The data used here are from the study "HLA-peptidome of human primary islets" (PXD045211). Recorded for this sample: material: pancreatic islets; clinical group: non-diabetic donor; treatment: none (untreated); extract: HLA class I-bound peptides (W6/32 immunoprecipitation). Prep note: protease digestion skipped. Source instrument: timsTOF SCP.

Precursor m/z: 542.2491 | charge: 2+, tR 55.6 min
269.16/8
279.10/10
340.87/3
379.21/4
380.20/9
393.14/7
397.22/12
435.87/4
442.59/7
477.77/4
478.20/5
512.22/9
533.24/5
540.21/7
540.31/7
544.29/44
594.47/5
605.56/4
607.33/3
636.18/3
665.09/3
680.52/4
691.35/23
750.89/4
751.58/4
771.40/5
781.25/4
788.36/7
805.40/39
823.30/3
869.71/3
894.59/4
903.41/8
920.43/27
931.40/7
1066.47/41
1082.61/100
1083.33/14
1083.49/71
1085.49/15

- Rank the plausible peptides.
  YDNFFQHL, 99%

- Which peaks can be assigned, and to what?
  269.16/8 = y2
279.10/10 = b2
340.87/3 = none
379.21/4 = y3-H2O
380.20/9 = y3-NH3
393.14/7 = b3
397.22/12 = y3
435.87/4 = none
442.59/7 = none
477.77/4 = none
478.20/5 = none
512.22/9 = a4
533.24/5 = precursor-H2O++
540.21/7 = b4
540.31/7 = none
544.29/44 = y4
594.47/5 = none
605.56/4 = none
607.33/3 = none
636.18/3 = none
665.09/3 = none
680.52/4 = none
691.35/23 = y5
750.89/4 = none
751.58/4 = none
771.40/5 = none
781.25/4 = none
788.36/7 = y6-NH3
805.40/39 = y6
823.30/3 = none
869.71/3 = none
894.59/4 = none
903.41/8 = y7-NH3
920.43/27 = y7
931.40/7 = none
1066.47/41 = none
1082.61/100 = none
1083.33/14 = none
1083.49/71 = precursor
1085.49/15 = none